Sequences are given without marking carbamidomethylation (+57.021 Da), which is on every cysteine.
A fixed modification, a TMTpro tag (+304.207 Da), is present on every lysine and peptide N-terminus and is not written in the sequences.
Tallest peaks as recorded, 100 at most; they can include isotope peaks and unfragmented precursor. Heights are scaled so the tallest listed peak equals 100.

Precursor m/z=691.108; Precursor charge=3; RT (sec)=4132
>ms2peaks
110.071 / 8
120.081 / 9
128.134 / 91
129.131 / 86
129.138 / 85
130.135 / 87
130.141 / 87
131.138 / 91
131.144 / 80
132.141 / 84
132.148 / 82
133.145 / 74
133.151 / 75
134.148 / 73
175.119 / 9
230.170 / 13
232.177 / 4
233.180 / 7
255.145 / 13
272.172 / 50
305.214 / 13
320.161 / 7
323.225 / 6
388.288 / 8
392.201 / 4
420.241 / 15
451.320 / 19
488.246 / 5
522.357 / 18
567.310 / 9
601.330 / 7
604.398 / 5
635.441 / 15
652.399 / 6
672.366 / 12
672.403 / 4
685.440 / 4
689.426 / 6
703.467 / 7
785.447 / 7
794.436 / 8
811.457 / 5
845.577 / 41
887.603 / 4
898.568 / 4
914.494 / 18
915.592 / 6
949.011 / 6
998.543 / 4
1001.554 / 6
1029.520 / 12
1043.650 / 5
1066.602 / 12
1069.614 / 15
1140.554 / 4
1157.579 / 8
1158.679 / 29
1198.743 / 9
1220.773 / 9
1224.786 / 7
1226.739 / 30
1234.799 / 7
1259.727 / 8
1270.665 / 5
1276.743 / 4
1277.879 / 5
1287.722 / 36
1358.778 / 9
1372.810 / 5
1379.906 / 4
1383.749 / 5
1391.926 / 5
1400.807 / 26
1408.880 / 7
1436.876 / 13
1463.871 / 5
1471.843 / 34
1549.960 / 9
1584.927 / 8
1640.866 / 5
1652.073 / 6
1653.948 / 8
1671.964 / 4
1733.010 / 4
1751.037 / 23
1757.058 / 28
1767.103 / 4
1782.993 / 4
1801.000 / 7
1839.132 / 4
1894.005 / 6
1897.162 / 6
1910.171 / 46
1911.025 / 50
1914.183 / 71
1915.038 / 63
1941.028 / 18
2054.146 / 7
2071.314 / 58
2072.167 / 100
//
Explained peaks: 451.320 y1, 522.357 y2, 635.441 y3, 845.577 y5, 1277.879 y6, 1391.926 y7, 1652.073 y9, 420.241 b1, 567.310 b2, 794.436 b4, 1226.739 b5, 1436.876 b7, 1549.960 b8, 652.399 a3, 1198.743 a5, 1408.880 a7, 2071.314 prec, 120.081 Imm-F, 305.214 cleaved tag, 128.134 tag reporter, 129.131 tag reporter, 129.138 tag reporter, 130.135 tag reporter, 130.141 tag reporter, 131.138 tag reporter, 131.144 tag reporter, 132.141 tag reporter, 132.148 tag reporter, 133.145 tag reporter, 133.151 tag reporter, 134.148 tag reporter
Best match: DFINKPILAK
Confidence: 0.99
Intensity explained: 58%
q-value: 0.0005
From protein: Phospholipase D1 (Pld1, P70496)
Residues: 1018-1027
Protein's organism: Rattus norvegicus
Residues the ladder does not order: P6-I7
Probable co-eluting peptide: RVELLQDELALSEPR (3+), giving 175.119 y1, 272.172 y2, 488.246 y4, 601.330 y5, 672.366 y6, 689.426 b3, 785.447 y7, 914.494 y8, 915.592 b5, 1029.520 y9, 1043.650 b6, 1157.579 y10, 1158.679 b7, 1270.665 y11, 1287.722 b8, 1383.749 y12, 1400.807 b9, 1471.843 b10, 1584.927 b11, 1671.964 b12, 1801.000 b13

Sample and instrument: Organism(s): Rattus norvegicus. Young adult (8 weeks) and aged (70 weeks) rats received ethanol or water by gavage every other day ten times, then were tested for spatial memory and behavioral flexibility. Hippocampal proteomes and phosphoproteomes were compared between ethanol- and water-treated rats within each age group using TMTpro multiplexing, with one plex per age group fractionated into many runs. The sample: material: hippocampus; time: aged (70 weeks old at start); tmt mix: ethanol gavage and water gavage rats; fraction: 19. enzyme=trypsin. Data were collected on Q Exactive HF.